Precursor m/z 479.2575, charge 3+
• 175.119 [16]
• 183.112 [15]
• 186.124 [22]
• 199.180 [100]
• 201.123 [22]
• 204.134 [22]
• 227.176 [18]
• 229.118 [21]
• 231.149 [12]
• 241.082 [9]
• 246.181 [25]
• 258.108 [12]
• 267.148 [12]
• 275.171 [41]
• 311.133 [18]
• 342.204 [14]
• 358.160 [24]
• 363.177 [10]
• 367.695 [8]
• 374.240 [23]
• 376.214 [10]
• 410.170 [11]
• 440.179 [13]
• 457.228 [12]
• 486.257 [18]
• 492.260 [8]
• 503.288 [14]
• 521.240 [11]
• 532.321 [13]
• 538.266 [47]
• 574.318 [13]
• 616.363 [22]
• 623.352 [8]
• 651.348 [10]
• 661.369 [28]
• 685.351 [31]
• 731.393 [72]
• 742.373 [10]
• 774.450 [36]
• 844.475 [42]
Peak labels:
ion	m/z
y2	246.181
y4	503.288
y5	574.318
b4	538.266
b5	651.348
b6^2	367.695
y4-17	486.257
y6-17	685.351
b4-17	521.240
a5	623.352
int(FFD)	410.170
Suggested sequence: KFFDIT(-18.01)QAQEVK - 90%
Modified residues: dehydration on T6
Formula: C67H102N16O19
Theoretical neutral mass: 1434.7507 Da
Precursor error: -0.0 ppm
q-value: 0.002
From protein: Trigger factor (tig, Q1LM61)
Taxon: Cupriavidus metallidurans

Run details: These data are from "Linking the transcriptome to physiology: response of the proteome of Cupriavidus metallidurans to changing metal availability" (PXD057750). Biological source: Cupriavidus metallidurans CH34. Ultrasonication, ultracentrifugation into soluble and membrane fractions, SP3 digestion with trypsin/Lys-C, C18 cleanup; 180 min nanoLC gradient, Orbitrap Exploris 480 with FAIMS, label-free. Experimental condition: medium: Tris-buffered mineral salt medium with sodium gluconate. The digesting enzyme was trypsin. Instrument: Orbitrap Exploris 480; fragmentation: HCD.